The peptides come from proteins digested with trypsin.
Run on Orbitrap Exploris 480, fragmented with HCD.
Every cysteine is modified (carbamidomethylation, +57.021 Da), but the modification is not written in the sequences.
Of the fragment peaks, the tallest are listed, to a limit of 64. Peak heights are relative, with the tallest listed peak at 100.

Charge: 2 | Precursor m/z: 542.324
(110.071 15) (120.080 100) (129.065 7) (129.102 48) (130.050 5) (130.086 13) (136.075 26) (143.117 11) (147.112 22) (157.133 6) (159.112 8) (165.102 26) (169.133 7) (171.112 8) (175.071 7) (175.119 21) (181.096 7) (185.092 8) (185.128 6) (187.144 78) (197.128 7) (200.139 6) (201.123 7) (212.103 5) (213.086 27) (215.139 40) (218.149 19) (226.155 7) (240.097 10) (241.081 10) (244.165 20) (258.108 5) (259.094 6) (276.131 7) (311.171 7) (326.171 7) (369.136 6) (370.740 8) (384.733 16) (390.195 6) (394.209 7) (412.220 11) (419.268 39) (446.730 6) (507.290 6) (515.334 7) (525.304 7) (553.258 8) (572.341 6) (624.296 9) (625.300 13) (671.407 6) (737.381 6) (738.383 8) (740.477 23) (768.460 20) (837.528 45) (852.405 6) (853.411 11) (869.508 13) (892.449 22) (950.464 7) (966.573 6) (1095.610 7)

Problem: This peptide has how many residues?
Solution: The peptide has 10 residues.

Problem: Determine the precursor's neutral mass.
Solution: The m/z less the proton mass (1.00728), all multiplied by 2, is 1082.633 Da.

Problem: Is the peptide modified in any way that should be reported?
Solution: No.

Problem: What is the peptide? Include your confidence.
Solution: TLTPVNTLPK
Conf.: almost certain
Next best: none

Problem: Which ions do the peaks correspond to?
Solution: [(129.102, "y1-H2O"), (130.086, "y1-NH3"), (147.112, "y1"), (187.144, "a2"), (197.128, "b2-H2O"), (215.139, "b2"), (226.155, "y2-H2O"), (244.165, "y2"), (311.171, "PVN internal"), (384.733, "y7++"), (412.220, "TPVN internal"), (525.304, "PVNTL internal"), (572.341, "y5"), (671.407, "y6"), (768.460, "y7"), (869.508, "y8")]
Probable second peptide in the scan: FQQEEEPPKNLLR, charge 3, m/z 543.28; its peaks: y1 175.119, b2 276.131, y6 740.477, y7 837.528, y8 966.573, y9 1095.610